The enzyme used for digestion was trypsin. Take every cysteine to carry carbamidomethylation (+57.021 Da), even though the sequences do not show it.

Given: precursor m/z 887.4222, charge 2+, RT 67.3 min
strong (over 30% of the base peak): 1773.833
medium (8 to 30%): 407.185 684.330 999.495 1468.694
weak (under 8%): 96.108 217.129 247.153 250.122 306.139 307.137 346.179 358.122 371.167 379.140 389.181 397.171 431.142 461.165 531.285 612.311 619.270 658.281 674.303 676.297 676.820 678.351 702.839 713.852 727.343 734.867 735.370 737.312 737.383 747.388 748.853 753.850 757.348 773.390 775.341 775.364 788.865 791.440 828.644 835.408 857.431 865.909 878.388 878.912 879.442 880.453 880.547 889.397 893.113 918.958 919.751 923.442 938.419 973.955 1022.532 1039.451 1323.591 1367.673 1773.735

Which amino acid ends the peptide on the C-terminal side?
Arginine, i.e. R.

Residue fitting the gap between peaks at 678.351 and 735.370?
The match is glycine (G): gap 57.019, residue mass 57.021.

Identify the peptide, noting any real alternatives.
TGFTPDGVYTGFLGDAR
Confidence: confident

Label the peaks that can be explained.
  306.139 b3+
  389.181 b4-H2O+
  407.185 b4+
  531.285 y5+
  619.270 b6+
  658.281 b7-H2O+
  676.297 b7+
  678.351 y6+
  684.330 y13++
  734.867 y14++
  735.370 y7+
  757.348 b8-H2O+
  775.364 b8+
  878.912 precursor-NH3++
  938.419 b9+
  999.495 y9+
  1039.451 b10+
  1367.673 y13+
  1468.694 y14+
  1773.833 precursor+

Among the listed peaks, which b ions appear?
b3, b4, b6, b7, b8, b9 and b10.

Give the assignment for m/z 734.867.
mz=734.867; ion=y14++; description=the last 14 residues (TPDGVYTGFLGDAR), charge 2+